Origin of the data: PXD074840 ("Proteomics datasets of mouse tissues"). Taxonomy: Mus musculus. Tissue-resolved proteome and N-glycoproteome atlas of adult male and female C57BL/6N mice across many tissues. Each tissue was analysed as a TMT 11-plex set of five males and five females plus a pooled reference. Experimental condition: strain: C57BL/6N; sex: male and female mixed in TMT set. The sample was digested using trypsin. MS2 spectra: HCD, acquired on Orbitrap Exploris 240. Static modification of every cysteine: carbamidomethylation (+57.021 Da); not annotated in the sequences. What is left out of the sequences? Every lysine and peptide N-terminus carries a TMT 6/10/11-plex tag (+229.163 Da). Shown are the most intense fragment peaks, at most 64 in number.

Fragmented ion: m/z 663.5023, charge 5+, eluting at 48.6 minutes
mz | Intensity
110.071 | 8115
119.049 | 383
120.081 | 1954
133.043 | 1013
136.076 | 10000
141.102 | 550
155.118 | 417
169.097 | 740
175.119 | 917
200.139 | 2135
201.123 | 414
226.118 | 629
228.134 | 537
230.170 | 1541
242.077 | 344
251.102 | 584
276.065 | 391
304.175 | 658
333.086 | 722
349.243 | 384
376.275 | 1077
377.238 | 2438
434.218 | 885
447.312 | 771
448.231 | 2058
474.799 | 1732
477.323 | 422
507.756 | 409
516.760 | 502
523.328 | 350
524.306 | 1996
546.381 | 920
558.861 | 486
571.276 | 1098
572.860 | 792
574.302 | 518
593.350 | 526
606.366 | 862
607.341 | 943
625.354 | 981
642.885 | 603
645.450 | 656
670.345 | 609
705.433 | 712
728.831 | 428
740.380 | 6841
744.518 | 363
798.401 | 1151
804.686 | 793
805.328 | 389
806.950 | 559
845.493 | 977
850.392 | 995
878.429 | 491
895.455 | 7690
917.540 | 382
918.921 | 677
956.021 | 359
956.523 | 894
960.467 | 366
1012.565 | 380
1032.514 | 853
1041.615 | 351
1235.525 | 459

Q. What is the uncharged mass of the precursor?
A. 3312.475 Da, i.e. (m/z − 1.00728) × 5.

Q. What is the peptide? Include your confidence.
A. FFTDYGCDIEHGSVCTYHPGAVHCVR
Certainty: high
Lower-ranked matches: none found

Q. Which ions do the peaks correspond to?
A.
- y1, 175.119
- y3, 434.218
- y4, 571.276
- y5, 670.345
- y7, 798.401
- y8, 895.455
- y8^2, 448.231
- y9, 1032.514
- y9^2, 516.760
- y12^2, 728.831
- y15^2, 850.392
- y16^2, 918.921
- b1, 377.238
- b2, 524.306
- b3, 625.354
- b4, 740.380
- b6, 960.467
- b8, 1235.525
- y8-NH3, 878.429
- b3-H2O, 607.341
- a1, 349.243
- PGA internal, 226.118
- GAV internal, 228.134
- CD internal, 276.065
- GCD internal, 333.086
- Imm-H, 110.071
- Imm-F, 120.081
- Imm-C(cam), 133.043
- Imm-Y, 136.076
- intact tag, 230.170

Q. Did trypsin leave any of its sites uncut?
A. No site was missed.